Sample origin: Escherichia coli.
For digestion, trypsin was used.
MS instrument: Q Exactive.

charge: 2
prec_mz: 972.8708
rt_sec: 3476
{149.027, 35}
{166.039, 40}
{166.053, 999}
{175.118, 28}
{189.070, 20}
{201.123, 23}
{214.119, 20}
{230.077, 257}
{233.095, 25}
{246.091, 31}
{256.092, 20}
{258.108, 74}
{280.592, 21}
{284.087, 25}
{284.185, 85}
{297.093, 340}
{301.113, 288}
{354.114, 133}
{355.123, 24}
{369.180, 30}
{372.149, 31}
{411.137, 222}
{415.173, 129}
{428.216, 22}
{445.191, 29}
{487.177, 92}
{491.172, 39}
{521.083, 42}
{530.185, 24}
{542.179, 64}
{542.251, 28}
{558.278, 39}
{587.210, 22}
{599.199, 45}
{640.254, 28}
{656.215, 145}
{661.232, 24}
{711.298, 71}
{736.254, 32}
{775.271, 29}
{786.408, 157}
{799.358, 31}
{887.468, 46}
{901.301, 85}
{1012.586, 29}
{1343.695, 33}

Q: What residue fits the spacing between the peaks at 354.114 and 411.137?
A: A difference of 57.023 is observed; it matches glycine (G), residue mass 57.021.

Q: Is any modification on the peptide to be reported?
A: Yes. What should be reported: oxidation on M22.

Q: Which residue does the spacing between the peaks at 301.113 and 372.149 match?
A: The peaks are 71.036 apart, matching alanine (A) with residue mass 71.037.

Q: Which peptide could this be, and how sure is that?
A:
- NDAADLGAAGGMGGMGGMGGMM[+15.9949] | 98%

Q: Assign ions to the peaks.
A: y1 (166.053), GM internal (189.070), b2 (230.077), y2-CH4SO (233.095), GGM internal (246.091), DAA internal (258.108), b3-NH3 (284.087), y2 (297.093), b3 (301.113), y3 (354.114), b4-NH3 (355.123), b4 (372.149), y4 (411.137), b5 (487.177), y5 (542.179), y6 (599.199), b7-NH3 (640.254), y7 (656.215), b8-NH3 (711.298), b9 (799.358), y10 (901.301)

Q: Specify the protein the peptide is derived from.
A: Chaperonin GroEL (groEL, P0A6F7), residues 527 to 548.